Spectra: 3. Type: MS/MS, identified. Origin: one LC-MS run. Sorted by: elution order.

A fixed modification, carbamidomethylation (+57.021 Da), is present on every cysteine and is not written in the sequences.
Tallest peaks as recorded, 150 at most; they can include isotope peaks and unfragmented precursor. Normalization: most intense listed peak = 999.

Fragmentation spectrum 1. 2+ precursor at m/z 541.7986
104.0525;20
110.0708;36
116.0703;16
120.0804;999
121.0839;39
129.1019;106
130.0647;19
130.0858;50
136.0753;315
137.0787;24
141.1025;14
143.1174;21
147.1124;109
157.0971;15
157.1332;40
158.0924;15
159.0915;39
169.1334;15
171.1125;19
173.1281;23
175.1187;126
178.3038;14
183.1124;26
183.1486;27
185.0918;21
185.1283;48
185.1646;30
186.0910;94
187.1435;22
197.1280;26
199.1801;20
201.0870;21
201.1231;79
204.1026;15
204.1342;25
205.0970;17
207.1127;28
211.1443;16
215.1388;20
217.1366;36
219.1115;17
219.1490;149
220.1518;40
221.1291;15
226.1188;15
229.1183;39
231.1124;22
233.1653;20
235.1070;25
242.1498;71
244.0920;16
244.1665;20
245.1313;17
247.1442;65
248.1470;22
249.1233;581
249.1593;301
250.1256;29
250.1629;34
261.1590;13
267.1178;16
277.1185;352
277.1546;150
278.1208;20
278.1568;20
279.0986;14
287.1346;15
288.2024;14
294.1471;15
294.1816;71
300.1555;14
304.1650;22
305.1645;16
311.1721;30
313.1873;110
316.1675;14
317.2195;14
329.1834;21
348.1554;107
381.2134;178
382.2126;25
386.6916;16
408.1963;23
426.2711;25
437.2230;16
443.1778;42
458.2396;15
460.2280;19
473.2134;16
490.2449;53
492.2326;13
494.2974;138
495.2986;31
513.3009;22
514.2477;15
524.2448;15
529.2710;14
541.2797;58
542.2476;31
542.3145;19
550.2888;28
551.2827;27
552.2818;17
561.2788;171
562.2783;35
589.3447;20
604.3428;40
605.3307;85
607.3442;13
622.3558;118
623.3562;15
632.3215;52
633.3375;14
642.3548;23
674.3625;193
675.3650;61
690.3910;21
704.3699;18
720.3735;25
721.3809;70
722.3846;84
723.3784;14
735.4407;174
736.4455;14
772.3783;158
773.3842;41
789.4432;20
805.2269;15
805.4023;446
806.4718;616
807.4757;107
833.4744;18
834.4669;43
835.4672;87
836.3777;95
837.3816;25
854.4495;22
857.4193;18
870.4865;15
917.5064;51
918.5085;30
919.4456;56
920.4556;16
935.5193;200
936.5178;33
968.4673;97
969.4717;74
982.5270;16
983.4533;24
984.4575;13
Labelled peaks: 147.1124 y1, 294.1816 y2, 381.2134 y3, 494.2974 y4, 622.3558 y5, 735.4407 y6, 806.4718 y7, 935.5193 y8, 277.1185 b2, 348.1554 b3, 129.1019 y1-H2O, 130.0858 y1-NH3, 277.1546 y2-NH3, 604.3428 y5-H2O, 605.3307 y5-NH3, 789.4432 y7-NH3, 917.5064 y8-H2O, 249.1233 a2, 157.1332 int. AL-CO, 173.1281 int. LS-CO, 183.1124 int. LS-H2O, 185.1283 int. AL, 201.0870 int. EA, 201.1231 int. LS, 207.1127 int. SF-CO, 235.1070 int. SF, 242.1498 int. LQ, 311.1721 int. QLS-H2O, 313.1873 int. ALQ, 329.1834 int. QLS, 426.2711 int. ALQL, 120.0804 imm F, 121.0839 imm F isotope, 250.1256 a2 isotope, 278.1208 b2 isotope, 278.1568 y2-NH3 isotope, 495.2986 y4 isotope, 623.3562 y5 isotope, 736.4455 y6 isotope, 807.4757 y7 isotope, 918.5085 y8-H2O isotope, 936.5178 y8 isotope
Match: FEALQLSFK
Conf.: firm

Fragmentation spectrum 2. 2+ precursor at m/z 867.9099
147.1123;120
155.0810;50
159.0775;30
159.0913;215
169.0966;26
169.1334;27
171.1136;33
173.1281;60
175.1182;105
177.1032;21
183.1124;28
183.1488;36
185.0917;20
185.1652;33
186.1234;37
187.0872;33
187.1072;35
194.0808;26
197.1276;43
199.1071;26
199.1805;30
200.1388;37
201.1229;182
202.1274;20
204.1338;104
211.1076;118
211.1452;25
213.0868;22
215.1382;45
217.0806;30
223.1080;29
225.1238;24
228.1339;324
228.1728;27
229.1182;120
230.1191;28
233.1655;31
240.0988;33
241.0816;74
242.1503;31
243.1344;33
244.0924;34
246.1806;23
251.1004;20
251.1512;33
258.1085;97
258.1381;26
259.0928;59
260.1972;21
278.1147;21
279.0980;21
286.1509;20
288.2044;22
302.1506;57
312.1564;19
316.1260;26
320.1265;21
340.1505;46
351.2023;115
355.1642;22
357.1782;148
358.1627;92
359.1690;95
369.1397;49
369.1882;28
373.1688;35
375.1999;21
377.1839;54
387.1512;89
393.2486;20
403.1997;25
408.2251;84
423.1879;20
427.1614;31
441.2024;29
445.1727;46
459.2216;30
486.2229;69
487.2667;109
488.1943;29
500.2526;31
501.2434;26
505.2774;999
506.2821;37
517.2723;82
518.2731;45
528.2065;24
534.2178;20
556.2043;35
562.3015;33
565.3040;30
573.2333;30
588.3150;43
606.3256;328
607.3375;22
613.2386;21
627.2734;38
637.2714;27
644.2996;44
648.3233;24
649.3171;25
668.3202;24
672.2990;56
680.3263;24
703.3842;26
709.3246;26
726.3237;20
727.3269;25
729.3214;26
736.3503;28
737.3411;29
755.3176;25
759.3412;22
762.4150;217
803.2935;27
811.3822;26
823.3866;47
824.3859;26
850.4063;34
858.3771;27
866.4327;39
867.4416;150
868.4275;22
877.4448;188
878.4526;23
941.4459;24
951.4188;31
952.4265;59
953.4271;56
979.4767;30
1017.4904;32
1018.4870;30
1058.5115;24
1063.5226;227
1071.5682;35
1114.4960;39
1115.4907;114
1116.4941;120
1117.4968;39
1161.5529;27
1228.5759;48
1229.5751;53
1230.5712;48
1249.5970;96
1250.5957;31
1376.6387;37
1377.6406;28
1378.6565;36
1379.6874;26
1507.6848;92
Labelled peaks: 147.1123 y1, 204.1338 y2, 351.2023 y3, 408.2251 y4, 505.2774 y5, 606.3256 y6, 762.4150 y8, 877.4448 y9, 1063.5226 y10, 1249.5970 y11, 1378.6565 y12, 811.3822 y14^2+, 242.1503 b2, 357.1782 b3, 486.2229 b4, 672.2990 b5, 858.3771 b6, 186.1234 y2-H2O, 187.1072 y2-NH3, 588.3150 y6-H2O, 225.1238 b2-NH3, 340.1505 b3-NH3, 155.0810 int. PG, 171.1136 int. TP-CO, 173.1281 int. VT-CO, 183.1124 int. VT-H2O, 199.1071 int. TP, 201.1229 int. VT, 244.0924 int. QD, 302.1506 int. PGF, 359.1690 int. PGFG, 373.1688 int. WW, 403.1997 int. TPGF, 488.1943 int. WWD, 159.0913 imm W, 202.1274 int. VT isotope, 506.2821 y5 isotope, 878.4526 y9 isotope, 1250.5957 y11 isotope
Match: LQDEWWDGVTPGFGK
Conf.: firm

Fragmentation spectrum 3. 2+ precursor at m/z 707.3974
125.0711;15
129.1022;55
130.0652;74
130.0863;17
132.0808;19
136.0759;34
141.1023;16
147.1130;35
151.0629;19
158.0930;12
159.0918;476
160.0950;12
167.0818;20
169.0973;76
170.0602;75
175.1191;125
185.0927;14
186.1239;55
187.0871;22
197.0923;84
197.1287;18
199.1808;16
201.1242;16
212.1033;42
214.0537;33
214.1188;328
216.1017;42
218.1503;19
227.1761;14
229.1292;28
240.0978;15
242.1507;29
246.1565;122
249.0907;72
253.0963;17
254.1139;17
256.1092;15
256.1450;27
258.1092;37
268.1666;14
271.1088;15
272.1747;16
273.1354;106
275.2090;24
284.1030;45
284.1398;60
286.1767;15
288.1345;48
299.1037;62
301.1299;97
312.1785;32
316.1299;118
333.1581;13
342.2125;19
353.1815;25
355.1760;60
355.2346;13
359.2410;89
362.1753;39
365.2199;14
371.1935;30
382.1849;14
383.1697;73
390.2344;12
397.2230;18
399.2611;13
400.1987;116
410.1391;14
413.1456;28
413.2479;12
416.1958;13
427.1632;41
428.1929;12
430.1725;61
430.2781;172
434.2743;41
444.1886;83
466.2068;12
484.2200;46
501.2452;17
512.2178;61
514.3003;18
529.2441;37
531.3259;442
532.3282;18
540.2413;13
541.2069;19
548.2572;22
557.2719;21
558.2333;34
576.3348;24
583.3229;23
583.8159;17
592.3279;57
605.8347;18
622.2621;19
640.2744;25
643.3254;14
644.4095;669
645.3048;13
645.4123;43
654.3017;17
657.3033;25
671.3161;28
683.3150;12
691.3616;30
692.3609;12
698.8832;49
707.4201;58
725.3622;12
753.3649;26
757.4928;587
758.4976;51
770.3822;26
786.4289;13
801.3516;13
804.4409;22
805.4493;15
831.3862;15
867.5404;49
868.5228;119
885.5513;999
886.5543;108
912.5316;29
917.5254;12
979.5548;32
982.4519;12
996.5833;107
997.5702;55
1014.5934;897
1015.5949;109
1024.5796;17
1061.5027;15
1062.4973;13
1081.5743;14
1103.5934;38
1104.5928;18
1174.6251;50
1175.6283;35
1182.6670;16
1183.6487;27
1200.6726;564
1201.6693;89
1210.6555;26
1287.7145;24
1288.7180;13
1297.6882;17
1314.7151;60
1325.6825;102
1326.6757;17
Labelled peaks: 175.1191 y1, 246.1565 y2, 359.2410 y3, 430.2781 y4, 531.3259 y5, 644.4095 y6, 757.4928 y7, 885.5513 y8, 1014.5934 y9, 1200.6726 y10, 1314.7151 y11, 214.1188 b2, 400.1987 b3, 529.2441 b4, 657.3033 b5, 770.3822 b6, 158.0930 y1-NH3, 229.1292 y2-NH3, 342.2125 y3-NH3, 413.2479 y4-NH3, 514.3003 y5-NH3, 867.5404 y8-H2O, 868.5228 y8-NH3, 434.2743 y8-H2O^2+, 996.5833 y9-H2O, 997.5702 y9-NH3, 1182.6670 y10-H2O, 1183.6487 y10-NH3, 592.3279 y10-NH3^2+, 1297.6882 y11-NH3, 197.0923 b2-NH3, 382.1849 b3-H2O, 383.1697 b3-NH3, 512.2178 b4-NH3, 640.2744 b5-NH3, 186.1239 a2, 501.2452 a4, 698.8832 p-NH3^2+, 199.1808 int. LL-CO, 227.1761 int. LL, 240.0978 int. EQ-H2O, 242.1507 int. QL, 258.1092 int. EQ, 268.1666 int. LTA-H2O, 273.1354 int. NW-CO, 286.1767 int. LTA, 288.1345 int. WE-CO, 301.1299 int. NW, 316.1299 int. WE, 353.1815 int. EQL-H2O, 355.2346 int. QLL, 371.1935 int. EQL, 399.2611 int. LLTA, 430.1725 int. NWE, 444.1886 int. WEQ, 557.2719 int. WEQL, 558.2333 int. NWEQ, 159.0918 imm W, 160.0950 imm W isotope, 532.3282 y5 isotope, 645.4123 y6 isotope, 758.4976 y7 isotope, 886.5543 y8 isotope, 1015.5949 y9 isotope, 1201.6693 y10 isotope
Match: VNWEQLLTAIAR
Conf.: firm

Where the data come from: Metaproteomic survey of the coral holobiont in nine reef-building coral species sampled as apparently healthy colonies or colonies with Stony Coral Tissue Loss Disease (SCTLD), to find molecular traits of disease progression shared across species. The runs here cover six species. Experimental condition: organism: Meandrina meandrites; material: coral nubbin (tissue with skeleton). Digestion protease: trypsin. The measurements were made on Orbitrap Fusion Lumos.